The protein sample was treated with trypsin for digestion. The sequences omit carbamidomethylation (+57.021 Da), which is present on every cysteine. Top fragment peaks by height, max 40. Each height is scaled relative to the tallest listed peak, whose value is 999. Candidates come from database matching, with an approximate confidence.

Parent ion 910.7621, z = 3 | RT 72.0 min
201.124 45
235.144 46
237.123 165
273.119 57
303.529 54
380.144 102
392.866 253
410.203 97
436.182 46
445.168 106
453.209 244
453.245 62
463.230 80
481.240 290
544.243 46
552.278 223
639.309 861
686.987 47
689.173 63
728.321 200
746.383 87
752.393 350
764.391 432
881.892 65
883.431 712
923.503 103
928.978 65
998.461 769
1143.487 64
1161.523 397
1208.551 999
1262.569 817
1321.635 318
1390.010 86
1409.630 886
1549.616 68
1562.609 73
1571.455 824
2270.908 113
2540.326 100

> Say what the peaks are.
b12 1208.551, y11 1409.630, y5 639.309, y10 1262.569, y8 998.461, y7 883.431, b8 764.391, y9 1161.523, y6 752.393, b13 1321.635, b5 481.240, y3 453.209, y4 552.278, int. TNND 445.168, int. TYD 380.144, int. PPTN 410.203, b8-H2O 746.383, b5-H2O 463.230, a5 453.245, y2-NH3 273.119, y3-NH3 436.182, int. VT 201.124

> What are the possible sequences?
APPTNPSVTNNDIFTYDMLSVYDR
ID confidence: 99%

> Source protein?
Putative alpha-amylase (A0A3Q0KEK4), residues 386 to 409; it is shared, with other genes numbering 1.

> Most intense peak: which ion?
The annotation at m/z 1208.551 is b12, which stands for the first 12 residues (APPTNPSVTNND), charge 1+.

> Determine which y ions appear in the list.
y3, y4, y5, y6, y7, y8, y9, y10 and y11.